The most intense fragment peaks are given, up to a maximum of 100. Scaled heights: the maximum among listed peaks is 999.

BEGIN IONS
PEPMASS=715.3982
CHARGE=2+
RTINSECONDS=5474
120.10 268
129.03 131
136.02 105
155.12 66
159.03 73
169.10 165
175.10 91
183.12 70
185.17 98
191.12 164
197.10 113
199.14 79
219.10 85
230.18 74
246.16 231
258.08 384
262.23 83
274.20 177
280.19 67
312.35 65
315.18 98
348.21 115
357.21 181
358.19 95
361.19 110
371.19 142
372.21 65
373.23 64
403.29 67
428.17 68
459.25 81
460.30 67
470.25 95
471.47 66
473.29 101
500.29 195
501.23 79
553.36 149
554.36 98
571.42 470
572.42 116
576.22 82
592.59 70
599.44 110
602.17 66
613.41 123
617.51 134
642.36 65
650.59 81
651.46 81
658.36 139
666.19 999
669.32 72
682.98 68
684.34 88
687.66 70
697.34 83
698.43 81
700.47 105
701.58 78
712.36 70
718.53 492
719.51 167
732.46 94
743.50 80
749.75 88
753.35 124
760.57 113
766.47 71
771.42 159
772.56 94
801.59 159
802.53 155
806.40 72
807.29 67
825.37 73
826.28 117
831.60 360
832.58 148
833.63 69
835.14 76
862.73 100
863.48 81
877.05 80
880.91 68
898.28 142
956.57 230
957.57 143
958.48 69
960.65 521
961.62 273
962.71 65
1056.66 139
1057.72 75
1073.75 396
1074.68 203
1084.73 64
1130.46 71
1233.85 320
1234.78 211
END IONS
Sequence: VPC[+57.0215]IELFPLVSR - almost certain
Calculated monoisotopic mass: 1428.7799 Da
Matched intensity: 48%
Cleavages seen: 11 of 11
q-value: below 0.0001
From protein: XRN 5'-3' exonuclease N-terminus protein (TGME49_242830, A0A125YXQ5)
Position in protein: 1590-1601
Protein's organism: Toxoplasma gondii
Precursor neutral mass: 1428.782 Da
What each peak is: 120.10: F immonium; 175.10: y1+; 197.10: b2+; 262.23: y2+; 357.21: b3+; 361.19: y3+; 470.25: b4+; 571.42: y5+; 572.42: y5+ isotope; 599.44: b5+; 617.51: y10++; 666.19: y11++; 700.47: y6-H2O+; 712.36: b6+; 718.53: y6+; 719.51: y6+ isotope; 831.60: y7+; 832.58: y7+ isotope; 956.57: b8+; 957.57: b8+ isotope; 960.65: y8+; 961.62: y8+ isotope; 1056.66: y9-NH3+; 1057.72: y9-NH3+ isotope; 1073.75: y9+; 1074.68: y9+ isotope; 1233.85: y10+; 1234.78: y10+ isotope

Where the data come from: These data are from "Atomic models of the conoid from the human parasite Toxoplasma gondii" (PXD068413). The biological source of the sample is Toxoplasma gondii. enzyme=trypsin. Instrument of acquisition: Orbitrap Eclipse. Fragment masses are of low resolution, good to about 0.5 m/z.